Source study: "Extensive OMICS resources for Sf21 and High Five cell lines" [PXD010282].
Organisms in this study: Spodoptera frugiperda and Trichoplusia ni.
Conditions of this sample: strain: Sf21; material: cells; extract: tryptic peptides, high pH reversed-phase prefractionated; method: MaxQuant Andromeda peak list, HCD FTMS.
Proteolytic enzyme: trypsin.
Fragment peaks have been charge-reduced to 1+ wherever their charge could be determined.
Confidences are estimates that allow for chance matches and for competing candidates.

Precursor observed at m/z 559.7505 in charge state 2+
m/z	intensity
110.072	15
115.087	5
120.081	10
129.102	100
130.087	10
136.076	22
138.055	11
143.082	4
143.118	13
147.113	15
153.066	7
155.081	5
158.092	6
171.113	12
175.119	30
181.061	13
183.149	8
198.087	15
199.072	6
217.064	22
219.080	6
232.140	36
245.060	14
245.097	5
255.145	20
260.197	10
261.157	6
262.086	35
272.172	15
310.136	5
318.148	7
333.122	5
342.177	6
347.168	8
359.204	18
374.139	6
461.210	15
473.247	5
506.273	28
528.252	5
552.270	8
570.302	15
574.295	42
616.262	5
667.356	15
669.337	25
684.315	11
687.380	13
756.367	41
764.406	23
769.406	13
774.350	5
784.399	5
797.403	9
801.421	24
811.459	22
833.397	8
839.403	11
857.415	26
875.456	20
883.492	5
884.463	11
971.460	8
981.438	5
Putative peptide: M[Oxidation]NTSYFSPR (prob. 99%)
PTMs: oxidation on M1
Calculated monoisotopic mass: 1117.4862 Da
Precursor error: +0.2 ppm
Explained intensity: 35%
Neutral mass: 1117.486 Da
Identified fragments: 120.08 immonium F; 136.08 immonium Y; 158.09 y1-NH3; 175.12 y1; 198.09 b2-CH4SO; 245.06 b2-NH3; 255.15 y2-NH3; 262.09 b2; 272.17 y2; 342.18 y3-NH3; 359.20 y3; 506.27 y4; 669.34 y5; 756.37 y6; 839.40 y7-H2O; 857.42 y7; 971.46 y8